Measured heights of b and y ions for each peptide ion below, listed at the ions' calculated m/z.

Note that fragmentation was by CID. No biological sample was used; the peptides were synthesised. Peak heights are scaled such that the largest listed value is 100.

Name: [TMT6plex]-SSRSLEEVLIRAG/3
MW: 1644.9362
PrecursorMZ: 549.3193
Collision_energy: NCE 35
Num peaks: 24
280.671 14 b3++
303.178 3 y3
317.202 3 b1
324.187 10 b4++
380.729 7 b5++
404.234 69 b2
416.262 21 y4
443.753 7 y8++
445.251 41 b6++
500.295 100 y9++
509.772 55 b7++
529.346 55 y5
559.306 45 b8++
560.335 7 b3
615.848 90 b9++
628.414 55 y6
665.378 10 y12++
672.390 34 b10++
757.457 38 y7
760.451 3 b5
785.959 3 b12++
886.499 10 y8
999.583 7 y9
1086.615 3 y10

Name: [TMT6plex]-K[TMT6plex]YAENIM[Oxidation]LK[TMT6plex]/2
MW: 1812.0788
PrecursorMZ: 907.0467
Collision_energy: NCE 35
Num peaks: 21
375.243 6 y4++
376.276 80 y1
489.360 46 y2
532.811 10 b5++
587.428 87 b1
589.353 11 b6++
636.395 39 y3
662.870 23 b7++
719.412 6 b8++
749.479 20 y4
750.491 44 b2
821.529 47 b3
863.522 57 y5
950.571 100 b4
992.565 16 y6
1063.602 41 y7
1064.614 52 b5
1177.698 87 b6
1226.665 63 y8
1324.734 42 b7
1437.818 66 b8

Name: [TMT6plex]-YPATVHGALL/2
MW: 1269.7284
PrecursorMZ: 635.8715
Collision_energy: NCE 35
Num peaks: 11
393.234 3 b1
449.753 15 b6++
478.264 36 b7++
510.303 7 y5
513.782 100 b8++
561.323 2 b3
570.324 78 b9++
662.371 3 b4
761.440 17 b5
878.509 3 y9
898.498 4 b6

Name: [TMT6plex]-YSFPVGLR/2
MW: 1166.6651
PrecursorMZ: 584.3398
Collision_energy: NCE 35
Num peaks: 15
175.119 20 y1
271.176 6 y5++
288.203 3 y2
345.224 6 y3
393.234 40 b1
444.293 3 y4
480.266 38 b2
541.346 43 y5
627.334 97 b3
688.414 31 y6
724.387 15 b4
775.446 100 y7
823.455 85 b5
880.477 90 b6
993.561 58 b7

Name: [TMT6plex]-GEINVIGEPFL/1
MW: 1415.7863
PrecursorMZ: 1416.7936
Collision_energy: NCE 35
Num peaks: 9
416.234 3 b2
529.318 4 b3
643.361 22 b4
742.430 30 b5
855.514 36 b6
912.535 17 b7
1041.578 100 b8
1138.631 3 b9
1285.699 13 b10

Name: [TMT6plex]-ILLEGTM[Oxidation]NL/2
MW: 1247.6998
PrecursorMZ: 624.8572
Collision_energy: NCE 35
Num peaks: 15
246.145 33 y2
343.254 17 b1
393.180 20 y3
456.338 43 b2
494.228 20 y4
551.249 77 y5
569.422 100 b3
680.292 57 y6
698.465 100 b4
755.486 17 b5
793.376 27 y7
856.534 53 b6
906.460 10 y8
1003.570 100 b7
1117.612 10 b8

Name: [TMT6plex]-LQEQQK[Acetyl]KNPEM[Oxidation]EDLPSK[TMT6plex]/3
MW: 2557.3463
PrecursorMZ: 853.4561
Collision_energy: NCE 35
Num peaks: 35
376.276 13 y1
463.308 6 y2
471.313 4 b2
513.793 2 b6++
532.778 1 y7++
560.361 100 y3
577.840 3 b7++
600.355 8 b3
634.862 15 b8++
645.826 26 y9++
673.445 21 y4
683.388 3 b9++
702.848 7 y10++
728.414 2 b4
747.909 11 b10++
766.895 3 y11++
788.472 14 y5
821.427 54 b11++
885.948 5 b12++
915.977 1 y13++
917.514 13 y6
943.462 25 b13++
980.006 13 y14++
1000.004 64 b14++
1026.578 1 b6
1044.528 7 y15++
1048.530 2 b15++
1064.550 9 y7
1092.046 11 b16++
1108.557 2 y16++
1154.673 10 b7
1193.592 7 y8
1268.716 22 b8
1290.645 12 y9
1404.688 5 y10

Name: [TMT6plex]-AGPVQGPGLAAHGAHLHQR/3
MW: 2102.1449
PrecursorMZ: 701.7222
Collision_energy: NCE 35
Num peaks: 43
301.207 8 b1
303.178 8 y2
345.693 4 y5++
358.229 8 b2
381.212 1 y6++
409.723 15 y7++
440.236 27 y3
455.282 2 b3
478.252 50 y8++
513.771 17 y9++
549.289 20 y10++
553.320 27 y4
554.350 37 b4
605.831 13 y11++
634.342 9 y12++
643.364 28 b12++
671.875 54 b13++
682.409 96 b5
690.379 46 y5
707.394 9 b14++
711.379 9 y14++
739.430 37 b6
761.417 28 y6
775.923 24 b15++
818.438 100 y7
832.465 16 b16++
836.483 1 b7
873.469 10 y17++
893.504 30 b8
900.995 26 b17++
901.980 25 y18++
955.497 47 y8
965.024 32 b18++
1006.588 12 b9
1026.534 28 y9
1077.625 18 b10
1097.571 18 y10
1148.662 37 b11
1210.655 4 y11
1267.677 2 y12
1285.721 4 b12
1364.729 1 y13
1421.751 2 y14

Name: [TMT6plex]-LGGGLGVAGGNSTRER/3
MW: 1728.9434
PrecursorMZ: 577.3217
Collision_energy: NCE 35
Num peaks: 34
175.119 12 y1
230.635 17 y3++
281.159 3 y4++
304.162 5 y2
324.675 4 y5++
343.254 12 b1
381.696 3 y6++
400.276 4 b2
410.207 4 y7++
438.718 6 y8++
457.297 6 b3
474.236 15 y9++
514.319 24 b4
523.771 4 y10++
552.281 6 y11++
561.310 6 y4
608.823 1 y12++
627.403 15 b5
637.334 3 y13++
648.342 4 y5
665.845 9 y14++
684.424 95 b6
694.355 63 y15++
713.902 21 b14++
762.385 3 y6
778.423 100 b15++
783.493 32 b7
819.407 3 y7
854.530 10 b8
876.428 6 y8
911.551 4 b9
947.465 5 y9
968.573 3 b10
1082.616 1 b11

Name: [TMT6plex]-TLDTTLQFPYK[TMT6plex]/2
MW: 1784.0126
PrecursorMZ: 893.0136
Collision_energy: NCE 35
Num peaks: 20
331.218 8 b1
376.276 23 y1
444.302 8 b2
539.339 6 y2
559.329 73 b3
636.392 100 y3
660.377 15 b4
761.424 22 b5
783.460 54 y4
874.508 31 b6
911.519 25 y5
1002.567 52 b7
1024.603 16 y6
1125.651 9 y7
1149.635 41 b8
1226.698 45 y8
1246.688 1 b9
1341.725 9 y9
1409.751 5 b10
1454.809 5 y10